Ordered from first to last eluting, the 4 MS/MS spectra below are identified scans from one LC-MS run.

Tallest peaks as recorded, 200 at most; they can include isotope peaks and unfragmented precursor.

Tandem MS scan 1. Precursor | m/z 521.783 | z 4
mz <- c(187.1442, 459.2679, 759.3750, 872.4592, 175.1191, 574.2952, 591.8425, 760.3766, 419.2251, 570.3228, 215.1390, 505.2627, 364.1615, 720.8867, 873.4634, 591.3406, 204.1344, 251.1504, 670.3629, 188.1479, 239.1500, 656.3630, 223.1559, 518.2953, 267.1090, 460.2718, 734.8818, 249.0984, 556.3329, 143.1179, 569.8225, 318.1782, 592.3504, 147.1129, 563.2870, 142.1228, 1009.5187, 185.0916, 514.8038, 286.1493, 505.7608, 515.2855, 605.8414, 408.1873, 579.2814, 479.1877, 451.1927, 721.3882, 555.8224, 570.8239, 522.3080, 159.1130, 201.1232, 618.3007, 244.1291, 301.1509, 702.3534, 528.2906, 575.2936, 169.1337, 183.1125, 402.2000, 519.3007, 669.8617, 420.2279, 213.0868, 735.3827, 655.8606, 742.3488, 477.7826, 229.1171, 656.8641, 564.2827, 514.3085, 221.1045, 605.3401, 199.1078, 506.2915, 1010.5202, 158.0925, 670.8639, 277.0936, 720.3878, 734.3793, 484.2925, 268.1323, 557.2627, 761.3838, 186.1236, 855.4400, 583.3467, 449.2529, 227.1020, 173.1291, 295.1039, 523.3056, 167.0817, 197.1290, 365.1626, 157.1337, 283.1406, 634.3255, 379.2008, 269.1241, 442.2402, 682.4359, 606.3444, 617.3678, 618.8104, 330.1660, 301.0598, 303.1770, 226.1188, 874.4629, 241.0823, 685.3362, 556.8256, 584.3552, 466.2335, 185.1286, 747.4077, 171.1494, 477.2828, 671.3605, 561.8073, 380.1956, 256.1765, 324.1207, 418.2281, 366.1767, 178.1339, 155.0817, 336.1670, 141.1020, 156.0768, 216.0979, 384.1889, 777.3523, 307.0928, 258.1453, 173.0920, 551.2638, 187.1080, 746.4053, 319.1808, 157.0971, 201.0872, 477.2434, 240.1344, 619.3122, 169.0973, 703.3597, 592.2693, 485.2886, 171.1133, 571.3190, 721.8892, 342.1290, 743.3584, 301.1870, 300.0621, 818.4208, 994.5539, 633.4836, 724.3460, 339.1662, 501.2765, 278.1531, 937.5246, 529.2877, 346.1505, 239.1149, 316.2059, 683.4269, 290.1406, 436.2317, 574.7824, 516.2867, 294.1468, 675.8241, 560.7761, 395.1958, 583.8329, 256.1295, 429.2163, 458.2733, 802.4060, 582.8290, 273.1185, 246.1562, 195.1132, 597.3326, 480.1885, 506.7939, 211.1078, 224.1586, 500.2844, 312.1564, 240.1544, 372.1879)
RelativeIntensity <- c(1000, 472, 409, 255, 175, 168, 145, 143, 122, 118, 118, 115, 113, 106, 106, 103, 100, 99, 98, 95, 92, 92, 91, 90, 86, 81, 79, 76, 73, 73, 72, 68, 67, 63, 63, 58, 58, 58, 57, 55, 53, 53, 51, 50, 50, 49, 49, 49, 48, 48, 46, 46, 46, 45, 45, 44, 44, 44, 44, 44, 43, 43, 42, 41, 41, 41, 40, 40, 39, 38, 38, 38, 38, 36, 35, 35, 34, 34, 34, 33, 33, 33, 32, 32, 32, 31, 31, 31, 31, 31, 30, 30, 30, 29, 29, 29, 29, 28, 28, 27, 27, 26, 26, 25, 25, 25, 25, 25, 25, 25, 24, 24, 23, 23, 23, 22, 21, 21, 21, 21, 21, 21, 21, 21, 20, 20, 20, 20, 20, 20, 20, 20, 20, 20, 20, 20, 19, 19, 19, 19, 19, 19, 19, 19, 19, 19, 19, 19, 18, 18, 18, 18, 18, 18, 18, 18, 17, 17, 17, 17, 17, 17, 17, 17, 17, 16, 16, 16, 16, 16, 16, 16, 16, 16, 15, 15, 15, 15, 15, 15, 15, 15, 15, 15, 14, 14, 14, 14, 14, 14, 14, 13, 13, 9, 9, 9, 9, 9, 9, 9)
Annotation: 419.2251 [y4], 204.1344 [y2], 239.1500 [b2-NH3], 518.2953 [y5], 569.8225 [b10++], 318.1782 [y3], 147.1129 [y1], 605.8414 [b11++ isotope], 301.1509 [y3-NH3], 402.2000 [y4-NH3], 519.3007 [y5 isotope], 669.8617 [b12++], 420.2279 [y4 isotope], 605.3401 [b11++], 734.3793 [b13++], 484.2925 [b4], 186.1236 [y2-H2O], 682.4359 [b6], 606.3444 [b11++ 2nd isotope], 617.3678 [y6], 477.2828 [b8++], 256.1765 [b2], 187.1080 [y2-NH3], 746.4053 [y7], 319.1808 [y3 isotope], 501.2765 [y5-NH3], 429.2163 [y8-H2O++], 500.2844 [y5-H2O], 240.1544 [b2-NH3 isotope]
Ranking: {"VRVEVVRDGQAEEVVTNGK": 0.90}
PTMs: none; Calculated mass: 2083.1022 Da
Probably co-isolated: M[+15.9949]QKEITALAPSTMK (3+, m/z 522.28): 278.1531 [y2], 379.2008 [y3], 466.2335 [y4], 563.2870 [y5], 634.3255 [y6], 747.4077 [y7]

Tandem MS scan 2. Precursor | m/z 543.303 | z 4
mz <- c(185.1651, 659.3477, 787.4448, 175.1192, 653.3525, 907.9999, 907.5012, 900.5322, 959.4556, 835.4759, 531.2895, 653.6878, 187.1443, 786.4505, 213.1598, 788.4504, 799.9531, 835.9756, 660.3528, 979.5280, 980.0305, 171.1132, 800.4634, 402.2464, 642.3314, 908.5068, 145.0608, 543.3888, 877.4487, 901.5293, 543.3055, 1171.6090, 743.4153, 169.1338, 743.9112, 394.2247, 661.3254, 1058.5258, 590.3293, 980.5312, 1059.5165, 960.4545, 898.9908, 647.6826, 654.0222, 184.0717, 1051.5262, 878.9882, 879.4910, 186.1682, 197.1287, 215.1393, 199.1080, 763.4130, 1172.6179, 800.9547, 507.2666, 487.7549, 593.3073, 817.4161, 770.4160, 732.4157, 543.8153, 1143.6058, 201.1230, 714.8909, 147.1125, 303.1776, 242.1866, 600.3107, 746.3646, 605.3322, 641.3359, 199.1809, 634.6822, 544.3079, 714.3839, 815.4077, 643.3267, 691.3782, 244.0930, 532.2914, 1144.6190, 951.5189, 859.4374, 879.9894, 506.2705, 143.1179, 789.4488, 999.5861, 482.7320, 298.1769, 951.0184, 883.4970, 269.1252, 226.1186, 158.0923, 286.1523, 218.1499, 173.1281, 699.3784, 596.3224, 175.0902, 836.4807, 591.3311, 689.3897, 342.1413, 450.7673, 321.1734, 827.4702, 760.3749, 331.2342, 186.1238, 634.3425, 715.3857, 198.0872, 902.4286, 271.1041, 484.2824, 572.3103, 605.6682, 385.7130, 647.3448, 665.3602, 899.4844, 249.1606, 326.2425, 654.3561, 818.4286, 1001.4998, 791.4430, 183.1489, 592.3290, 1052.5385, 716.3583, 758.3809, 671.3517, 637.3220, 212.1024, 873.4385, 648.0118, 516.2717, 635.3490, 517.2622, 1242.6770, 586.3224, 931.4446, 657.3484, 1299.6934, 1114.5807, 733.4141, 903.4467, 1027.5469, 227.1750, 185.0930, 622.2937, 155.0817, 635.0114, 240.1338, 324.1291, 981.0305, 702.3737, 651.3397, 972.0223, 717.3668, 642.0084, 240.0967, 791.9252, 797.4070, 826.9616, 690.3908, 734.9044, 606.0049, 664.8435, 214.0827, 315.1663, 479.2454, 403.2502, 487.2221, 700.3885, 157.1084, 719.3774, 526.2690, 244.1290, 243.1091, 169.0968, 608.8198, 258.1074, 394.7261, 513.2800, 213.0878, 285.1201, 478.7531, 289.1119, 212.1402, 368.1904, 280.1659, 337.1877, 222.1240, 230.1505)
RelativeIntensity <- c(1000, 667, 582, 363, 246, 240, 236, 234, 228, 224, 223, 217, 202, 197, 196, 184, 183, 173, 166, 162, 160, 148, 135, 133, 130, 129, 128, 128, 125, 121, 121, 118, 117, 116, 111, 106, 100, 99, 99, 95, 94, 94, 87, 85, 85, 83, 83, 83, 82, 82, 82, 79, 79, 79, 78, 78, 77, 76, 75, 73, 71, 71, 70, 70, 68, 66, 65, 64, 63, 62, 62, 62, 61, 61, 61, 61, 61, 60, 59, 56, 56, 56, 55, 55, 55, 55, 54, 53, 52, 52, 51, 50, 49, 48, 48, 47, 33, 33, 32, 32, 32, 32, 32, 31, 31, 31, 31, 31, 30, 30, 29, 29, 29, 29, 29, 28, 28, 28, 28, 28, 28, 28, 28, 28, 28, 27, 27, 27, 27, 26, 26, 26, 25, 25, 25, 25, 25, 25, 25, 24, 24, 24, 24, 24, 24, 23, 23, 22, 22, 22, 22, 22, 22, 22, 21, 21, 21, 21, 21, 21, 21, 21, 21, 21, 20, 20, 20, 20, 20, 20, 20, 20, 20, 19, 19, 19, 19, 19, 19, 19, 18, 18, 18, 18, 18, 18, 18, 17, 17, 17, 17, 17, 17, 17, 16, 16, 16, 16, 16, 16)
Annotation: 185.1651 [a2], 659.3477 [y5], 787.4448 [y6], 175.1192 [y1], 653.3525 [y18+++], 907.9999 [y16++ isotope], 907.5012 [y16++], 900.5322 [y7], 835.4759 [y14++], 531.2895 [y4], 653.6878 [y18+++ isotope], 213.1598 [b2], 788.4504 [y6 isotope], 799.9531 [y13++], 835.9756 [y14++ isotope], 660.3528 [y5 isotope], 979.5280 [y18++], 980.0305 [y18++ isotope], 171.1132 [int. IG], 402.2464 [y3], 908.5068 [y16++ 2nd isotope], 145.0608 [int. GS], 901.5293 [y7 isotope], 543.3055 [prec++++], 1171.6090 [b12], 743.4153 [y12++], 743.9112 [y12++ isotope], 394.2247 [y6++], 590.3293 [b17+++], 980.5312 [y18++ 2nd isotope], 898.9908 [y16-NH3++], 654.0222 [y18+++ 2nd isotope], 878.9882 [y15++], 879.4910 [y15++ isotope], 186.1682 [a2 isotope], 1172.6179 [b12 isotope], 770.4160 [y6-NH3], 1143.6058 [a12], 201.1230 [int. LS], 303.1776 [y2], 242.1866 [a3], 605.3322 [y16+++], 641.3359 [y5-H2O], 634.6822 [y17+++ isotope], 544.3079 [a7], 691.3782 [y11-NH3++], 244.0930 [int. NE], 532.2914 [y4 isotope], 1144.6190 [a12 isotope], 951.5189 [y17++ isotope], 879.9894 [y15++ 2nd isotope], 143.1179 [int. IG-CO], 789.4488 [y6 2nd isotope], 999.5861 [y8], 951.0184 [y17++], 883.4970 [y7-NH3], 158.0923 [y1-NH3], 286.1523 [y2-NH3], 173.1281 [int. LS-CO], 836.4807 [y14++ 2nd isotope], 450.7673 [y7++], 321.1734 [y5-H2O++], 827.4702 [y14-NH3++ isotope], 634.3425 [y17+++], 572.3103 [b7], 605.6682 [y16+++ isotope], 385.7130 [y6-NH3++], 899.4844 [y16-NH3++ isotope], 654.3561 [y18+++ 3rd isotope], 791.4430 [y13-NH3++], 635.3490 [y17+++ 3rd isotope], 1242.6770 [y10], 586.3224 [y15+++], 1027.5469 [y19-NH3++], 635.0114 [y17+++ 2nd isotope], 981.0305 [y18++ 3rd isotope], 240.0967 [int. QE-H2O], 826.9616 [y14-NH3++], 734.9044 [y12-NH3++], 606.0049 [y16+++ 2nd isotope], 315.1663 [int. IGSG], 403.2502 [y3 isotope], 157.1084 [y1-H2O], 258.1074 [int. QE], 394.7261 [y6++ isotope], 513.2800 [y4-H2O]
Ranking: {"VIGSGSALSRNEVLKQEVQR": 0.99}
PTMs: none; Calculated mass: 2169.1866 Da

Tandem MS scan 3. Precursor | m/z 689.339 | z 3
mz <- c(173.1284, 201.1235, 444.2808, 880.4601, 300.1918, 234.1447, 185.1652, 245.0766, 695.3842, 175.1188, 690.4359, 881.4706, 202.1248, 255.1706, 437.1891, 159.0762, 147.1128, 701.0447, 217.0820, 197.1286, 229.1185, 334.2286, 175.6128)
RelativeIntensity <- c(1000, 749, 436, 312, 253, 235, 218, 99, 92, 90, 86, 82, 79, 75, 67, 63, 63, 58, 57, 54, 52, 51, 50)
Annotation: 173.1284 [a2], 201.1235 [b2], 444.2808 [y4], 880.4601 [y9], 300.1918 [b3], 234.1447 [y2], 245.0766 [int. DE], 695.3842 [y7], 881.4706 [y9 isotope], 202.1248 [b2 isotope], 147.1128 [y1], 217.0820 [int. DE-CO], 229.1185 [int. ID]
Ranking: {"SLVIDEGEDDLGQGGHPLSK": 0.90}
PTMs: none; Calculated mass: 2064.9964 Da

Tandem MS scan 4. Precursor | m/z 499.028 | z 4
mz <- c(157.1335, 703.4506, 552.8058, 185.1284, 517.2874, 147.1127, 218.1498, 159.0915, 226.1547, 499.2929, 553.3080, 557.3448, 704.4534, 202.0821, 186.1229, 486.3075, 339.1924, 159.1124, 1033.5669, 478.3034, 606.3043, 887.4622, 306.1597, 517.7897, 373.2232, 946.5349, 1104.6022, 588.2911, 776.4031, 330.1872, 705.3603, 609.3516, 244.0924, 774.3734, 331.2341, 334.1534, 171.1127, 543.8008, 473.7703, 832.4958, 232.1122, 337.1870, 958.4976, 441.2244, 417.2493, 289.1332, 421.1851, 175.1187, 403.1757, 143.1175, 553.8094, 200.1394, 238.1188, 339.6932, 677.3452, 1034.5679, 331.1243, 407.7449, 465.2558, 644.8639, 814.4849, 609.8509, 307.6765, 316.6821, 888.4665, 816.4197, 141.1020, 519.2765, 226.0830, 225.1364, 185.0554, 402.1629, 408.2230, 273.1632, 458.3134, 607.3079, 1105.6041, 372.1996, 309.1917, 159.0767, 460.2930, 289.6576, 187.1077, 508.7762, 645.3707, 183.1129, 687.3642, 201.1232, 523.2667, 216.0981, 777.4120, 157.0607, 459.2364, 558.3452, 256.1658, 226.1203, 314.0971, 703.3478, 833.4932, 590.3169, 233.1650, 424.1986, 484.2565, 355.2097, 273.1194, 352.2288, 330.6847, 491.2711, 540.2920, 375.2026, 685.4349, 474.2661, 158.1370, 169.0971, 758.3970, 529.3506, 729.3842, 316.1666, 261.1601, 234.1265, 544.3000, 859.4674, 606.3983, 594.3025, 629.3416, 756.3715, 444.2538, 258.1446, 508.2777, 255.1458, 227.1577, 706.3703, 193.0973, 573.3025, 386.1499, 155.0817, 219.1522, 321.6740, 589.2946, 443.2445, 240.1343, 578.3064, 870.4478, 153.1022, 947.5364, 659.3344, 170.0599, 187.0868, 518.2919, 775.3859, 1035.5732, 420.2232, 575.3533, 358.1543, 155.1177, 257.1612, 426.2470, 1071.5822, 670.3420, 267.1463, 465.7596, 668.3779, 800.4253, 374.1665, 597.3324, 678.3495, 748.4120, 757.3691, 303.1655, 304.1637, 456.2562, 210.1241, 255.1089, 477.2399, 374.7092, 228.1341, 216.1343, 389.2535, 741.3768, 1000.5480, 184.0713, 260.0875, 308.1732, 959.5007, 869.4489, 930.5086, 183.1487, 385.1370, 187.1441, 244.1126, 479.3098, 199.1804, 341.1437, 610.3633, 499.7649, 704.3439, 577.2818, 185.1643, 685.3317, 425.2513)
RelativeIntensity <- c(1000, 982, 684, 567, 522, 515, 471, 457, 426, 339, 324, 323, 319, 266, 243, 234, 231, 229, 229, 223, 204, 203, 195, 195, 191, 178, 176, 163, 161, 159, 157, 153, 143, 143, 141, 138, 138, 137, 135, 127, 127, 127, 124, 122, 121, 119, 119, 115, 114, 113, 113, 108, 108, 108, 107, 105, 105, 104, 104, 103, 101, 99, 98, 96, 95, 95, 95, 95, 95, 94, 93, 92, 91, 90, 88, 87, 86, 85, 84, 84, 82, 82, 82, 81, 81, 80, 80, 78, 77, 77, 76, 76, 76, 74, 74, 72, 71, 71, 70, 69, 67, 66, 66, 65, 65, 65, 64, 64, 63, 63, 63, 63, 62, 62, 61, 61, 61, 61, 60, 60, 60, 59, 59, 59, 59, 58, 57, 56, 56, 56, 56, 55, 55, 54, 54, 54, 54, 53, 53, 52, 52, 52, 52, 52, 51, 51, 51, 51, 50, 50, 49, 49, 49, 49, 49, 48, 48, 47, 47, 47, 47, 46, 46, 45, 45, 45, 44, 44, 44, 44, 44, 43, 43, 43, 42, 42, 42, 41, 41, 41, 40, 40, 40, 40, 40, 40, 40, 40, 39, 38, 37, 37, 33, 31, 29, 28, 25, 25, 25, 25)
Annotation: 157.1335 [int. AL-CO], 703.4506 [y6], 552.8058 [y10++], 185.1284 [int. AL], 517.2874 [y9++], 147.1127 [y1], 218.1498 [y2], 159.0915 [Imm-W], 226.1547 [int. PK], 553.3080 [y10++ isotope], 557.3448 [int. PKFIA], 704.4534 [y6 isotope], 202.0821 [int. SN], 186.1229 [b2], 486.3075 [int. PKFI], 159.1124 [int. SV-CO], 1033.5669 [y9], 478.3034 [y4], 606.3043 [b5], 306.1597 [int. WF-CO], 517.7897 [y9++ isotope], 373.2232 [int. PKF], 946.5349 [y8], 1104.6022 [y10], 588.2911 [b5-H2O], 776.4031 [b7], 609.3516 [y11++], 244.0924 [int. NE], 331.2341 [y3], 334.1534 [int. WF], 171.1127 [int. VA], 543.8008 [y10-H2O++], 473.7703 [y8++], 832.4958 [y7], 421.1851 [int. WFS], 403.1757 [int. WFS-H2O], 143.1175 [int. VA-CO], 553.8094 [y10++ 2nd isotope], 200.1394 [y2-H2O], 1034.5679 [y9 isotope], 331.1243 [int. SNE], 407.7449 [y7-H2O++], 465.2558 [y8-NH3++], 644.8639 [y12++], 814.4849 [y7-H2O], 609.8509 [y11++ isotope], 519.2765 [b4], 226.0830 [int. NE-H2O], 402.1629 [int. ASNE], 607.3079 [b5 isotope], 1105.6041 [y10 isotope], 372.1996 [b3], 159.0767 [int. AS], 460.2930 [y4-H2O], 187.1077 [int. SV], 508.7762 [y9-NH3++], 645.3707 [y12++ isotope], 687.3642 [b6-H2O], 201.1232 [y2-NH3], 216.0981 [int. NE-CO], 777.4120 [b7 isotope], 558.3452 [int. PKFIA isotope], 256.1658 [int. ALA], 833.4932 [y7 isotope], 233.1650 [int. FI-CO], 273.1194 [int. ASN], 352.2288 [y6++], 158.1370 [int. AL-CO isotope], 169.0971 [b2-NH3], 758.3970 [b14++], 261.1601 [int. FI], 544.3000 [y10-H2O++ isotope], 606.3983 [y5], 258.1446 [int. SVA], 508.2777 [y9-H2O++], 227.1577 [int. PK isotope], 219.1522 [y2 isotope], 589.2946 [b5-H2O isotope], 240.1343 [int. SVA-H2O], 578.3064 [a5], 947.5364 [y8 isotope], 518.2919 [y9++ 2nd isotope], 1035.5732 [y9 2nd isotope], 465.7596 [y8-NH3++ isotope], 748.4120 [a7], 255.1089 [int. ASN-H2O], 389.2535 [int. KFI], 184.0713 [int. SN-H2O], 479.3098 [y4 isotope], 341.1437 [int. NEP]
Ranking: {"GKWFSVALASNEPKFIAK": 0.99}
PTMs: none; Calculated mass: 1992.0833 Da

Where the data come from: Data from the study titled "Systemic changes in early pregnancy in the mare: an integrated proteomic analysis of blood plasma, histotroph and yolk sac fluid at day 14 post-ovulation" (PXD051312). Sample source (organism): Equus caballus. Digestion of the proteins employed trypsin. The data were collected using HCD fragmentation.